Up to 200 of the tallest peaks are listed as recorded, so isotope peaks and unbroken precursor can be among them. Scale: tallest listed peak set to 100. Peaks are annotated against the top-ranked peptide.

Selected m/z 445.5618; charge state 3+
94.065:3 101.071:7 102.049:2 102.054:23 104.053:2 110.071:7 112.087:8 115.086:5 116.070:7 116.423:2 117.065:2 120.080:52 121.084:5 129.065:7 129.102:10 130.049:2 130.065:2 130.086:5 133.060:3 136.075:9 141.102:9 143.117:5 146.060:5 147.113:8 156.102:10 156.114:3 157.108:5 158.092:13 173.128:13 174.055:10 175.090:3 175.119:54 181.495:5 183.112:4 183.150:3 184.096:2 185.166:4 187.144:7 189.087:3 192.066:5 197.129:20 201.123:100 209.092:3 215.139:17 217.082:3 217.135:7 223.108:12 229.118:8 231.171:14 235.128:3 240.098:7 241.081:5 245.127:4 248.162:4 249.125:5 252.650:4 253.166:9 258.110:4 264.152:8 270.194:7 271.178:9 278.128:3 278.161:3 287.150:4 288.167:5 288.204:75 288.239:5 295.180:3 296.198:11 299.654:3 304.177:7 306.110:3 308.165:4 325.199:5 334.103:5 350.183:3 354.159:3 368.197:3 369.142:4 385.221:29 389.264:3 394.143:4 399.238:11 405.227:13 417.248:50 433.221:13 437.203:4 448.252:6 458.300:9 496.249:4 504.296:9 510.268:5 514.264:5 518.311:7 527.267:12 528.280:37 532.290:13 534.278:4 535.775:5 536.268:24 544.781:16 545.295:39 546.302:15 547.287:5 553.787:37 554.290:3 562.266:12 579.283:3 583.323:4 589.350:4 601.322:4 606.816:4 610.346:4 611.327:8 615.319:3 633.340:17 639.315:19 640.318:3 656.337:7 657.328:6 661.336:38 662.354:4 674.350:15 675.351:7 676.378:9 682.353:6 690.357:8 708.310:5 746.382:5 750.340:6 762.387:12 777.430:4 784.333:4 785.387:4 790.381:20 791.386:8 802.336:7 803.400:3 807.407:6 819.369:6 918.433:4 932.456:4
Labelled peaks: 175.119 y1 +R | 288.204 y2 +I | 417.248 y3 +E | 674.350 y5 +EQ | 803.400 y6 +E | 553.787 y8 2+ +RF | 229.118 b2 +DI | 385.221 b3 +R | 532.290 b4 +F | 661.336 b5 +E | 790.381 b6 +E | 918.433 b7 +Q | 157.108 y1-H2O | 158.092 y1-NH3 | 270.194 y2-H2O | 271.178 y2-NH3 | 399.238 y3-H2O | 528.280 y4-NH3 | 264.152 y4-H2O 2+ | 656.337 y5-H2O | 657.328 y5-NH3 | 785.387 y6-H2O | 932.456 y7-H2O | 544.781 y8-H2O 2+ | 601.322 y9-H2O 2+ | 368.197 b3-NH3 | 201.123 a2 | 504.296 a4 | 633.340 a5 | 240.098 internal-EQ-H2O | 258.110 internal-EQ | 304.177 internal-RF | 433.221 internal-RFE | 546.302 internal-IRFE | 562.266 internal-RFEE | 101.071 immonium Q | 102.054 immonium E | 112.087 immonium R-NH3 | 120.080 immonium F | 121.084 immonium F isotope | 554.290 y8 2+ isotope | 675.351 y5 isotope | 791.386 b6 isotope
Top hit: DIRFEEQEIR (prob. 0.99)
PTMs: none; Intensity explained: 56%; Bonds covered: 8 of 9; Species: Toxoplasma gondii; Observed mass: 1333.664 Da; Stretches of unproven order: D1-I2

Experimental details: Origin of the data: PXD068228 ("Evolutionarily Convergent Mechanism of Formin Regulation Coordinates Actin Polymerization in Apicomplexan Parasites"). This sample is of Toxoplasma gondii ME49 origin. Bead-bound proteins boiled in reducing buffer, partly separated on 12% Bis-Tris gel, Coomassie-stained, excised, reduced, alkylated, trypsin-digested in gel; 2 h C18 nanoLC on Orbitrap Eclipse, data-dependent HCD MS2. Recorded for this sample: strain: ME49; extract: in-gel tryptic digest. The proteins underwent trypsin digestion. Acquisition was done on Orbitrap Eclipse.